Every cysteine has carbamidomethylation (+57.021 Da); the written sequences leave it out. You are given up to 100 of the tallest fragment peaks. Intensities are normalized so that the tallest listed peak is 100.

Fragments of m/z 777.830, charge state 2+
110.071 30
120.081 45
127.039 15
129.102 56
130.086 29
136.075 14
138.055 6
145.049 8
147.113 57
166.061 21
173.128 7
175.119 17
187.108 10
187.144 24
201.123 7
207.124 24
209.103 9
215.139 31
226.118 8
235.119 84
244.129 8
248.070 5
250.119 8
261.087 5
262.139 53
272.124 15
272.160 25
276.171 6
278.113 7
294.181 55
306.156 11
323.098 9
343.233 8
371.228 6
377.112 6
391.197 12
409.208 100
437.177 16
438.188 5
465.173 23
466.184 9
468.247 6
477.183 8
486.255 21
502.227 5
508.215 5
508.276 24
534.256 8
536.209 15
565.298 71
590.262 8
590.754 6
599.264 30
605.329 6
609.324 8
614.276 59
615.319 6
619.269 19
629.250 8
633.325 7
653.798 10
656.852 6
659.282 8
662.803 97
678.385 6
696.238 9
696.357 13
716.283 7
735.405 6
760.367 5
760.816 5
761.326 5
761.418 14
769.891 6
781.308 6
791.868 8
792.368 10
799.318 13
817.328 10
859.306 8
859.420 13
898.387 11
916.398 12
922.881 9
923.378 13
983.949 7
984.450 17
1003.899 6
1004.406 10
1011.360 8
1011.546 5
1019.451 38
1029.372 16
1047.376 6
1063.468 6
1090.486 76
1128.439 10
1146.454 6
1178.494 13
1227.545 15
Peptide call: DDPHACYSTVFDK (99%)
Mods: only the fixed ones
Formula: C67H95N17O24S
Calculated mass: 1553.6457 Da
Share of listed intensity explained: 59%
Protein match: Albumin (ALB, P02769)
Position in protein: 387-399
Organism: Bos taurus
Measured neutral mass: 1553.645 Da
Residues the ladder does not order: none
Assignments:
* 409.208 = y3
* 662.803 = y11++
* 235.119 = int PH
* 1090.486 = y9
* 614.276 = y10++
* 147.113 = y1
* 129.102 = y1-H2O
* 262.139 = y2
* 120.081 = imm F
* 1019.451 = y8
* 110.071 = imm H
* 130.086 = y1-NH3
* 508.276 = y4
* 207.124 = int PH-CO
* 465.173 = b4
* 437.177 = a4
* 1029.372 = b9-H2O
* 536.209 = b5
* 1227.545 = y10
* 136.075 = imm Y
* 696.357 = y6
* 859.420 = y7
* 391.197 = y3-H2O
* 306.156 = int PHA
* 653.798 = y11-H2O++
* 1128.439 = b10-H2O
* 696.238 = b6
* 466.184 = int PHAC
* 209.103 = int HA
* 629.250 = int PHACY
* 609.324 = y5
* 244.129 = y2-H2O
* 859.306 = b7
* 716.283 = int PHACYS
* 201.123 = int TV
* 173.128 = int TV-CO
* 1047.376 = b9
* 1146.454 = b10
* 508.215 = a5

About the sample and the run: Taxon: Bos taurus. Conditions of this sample: material: rod outer segment membranes. Enzymatic digestion was performed using trypsin. The spectra come from Orbitrap Exploris 480, and fragmentation was by HCD.